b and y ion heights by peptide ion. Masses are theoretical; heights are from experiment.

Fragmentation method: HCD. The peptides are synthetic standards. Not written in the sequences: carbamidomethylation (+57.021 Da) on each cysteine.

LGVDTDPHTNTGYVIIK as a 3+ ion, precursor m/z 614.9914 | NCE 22
(147.113,10) <y1>
(171.113,100) <b2>
(260.197,10) <y2>
(270.181,50) <b3>
(385.208,50) <b4>
(573.319,20) <y10++>
(601.283,310) <b6>
(621.846,1000) <y11++>
(679.359,30) <y12++>
(729.883,110) <y13++>
(735.847,10) <b14++>
(787.396,390) <y14++>
(836.931,210) <y15++>
(865.441,370) <y16++>
(1008.572,20) <y9>

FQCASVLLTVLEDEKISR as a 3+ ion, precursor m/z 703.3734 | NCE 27
(175.119,20) <y1>
(262.151,41) <y2>
(276.134,561) <b2>
(375.235,31) <y3>
(436.165,122) <b3>
(495.267,31) <y8++>
(503.330,41) <y4>
(507.202,31) <b4>
(544.801,20) <y9++>
(595.325,51) <y10++>
(632.373,41) <y5>
(651.867,82) <y11++>
(693.302,20) <b6>
(708.409,153) <y12++>
(747.400,71) <y6>
(757.943,71) <y13++>
(801.459,235) <y14++>
(806.387,10) <b7>
(836.978,245) <y15++>
(876.442,122) <y7>
(916.993,1000) <y16++>
(981.022,20) <y17++>
(989.526,184) <y8>
(1088.595,92) <y9>
(1189.642,153) <y10>
(1302.726,82) <y11>
(1415.810,41) <y12>

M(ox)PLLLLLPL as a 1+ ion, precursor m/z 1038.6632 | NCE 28
(229.155,40) <y2>
(245.095,70) <b2>
(358.180,130) <b3>
(455.323,40) <y4>
(471.264,270) <b4>
(584.348,500) <b5>
(697.432,1000) <b6>
(810.516,520) <b7>

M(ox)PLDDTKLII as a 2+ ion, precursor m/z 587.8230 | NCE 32
(132.102,550) <y1>
(245.095,650) <b2>
(245.186,1000) <y2>
(358.180,560) <b3>
(409.192,270) <b7++>
(465.734,710) <b8++>
(473.206,160) <b4>
(486.365,100) <y4>
(514.305,380) <y9++>
(522.276,350) <b9++>
(588.233,260) <b5>
(689.281,490) <b6>
(702.440,140) <y6>
(817.376,700) <b7>
(930.460,840) <b8>
(1027.603,210) <y9>
(1043.544,100) <b9>

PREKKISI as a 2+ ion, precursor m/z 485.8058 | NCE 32
(132.102,120) <y1>
(219.134,610) <y2>
(254.161,140) <b2>
(256.153,10) <b4++>
(320.200,350) <b5++>
(332.218,40) <y3>
(359.229,30) <y6++>
(376.742,1000) <b6++>
(383.204,50) <b3>
(420.259,670) <b7++>
(460.313,40) <y4>
(511.299,180) <b4>
(639.394,650) <b5>
(717.451,30) <y6>
(752.478,430) <b6>
(839.510,20) <b7>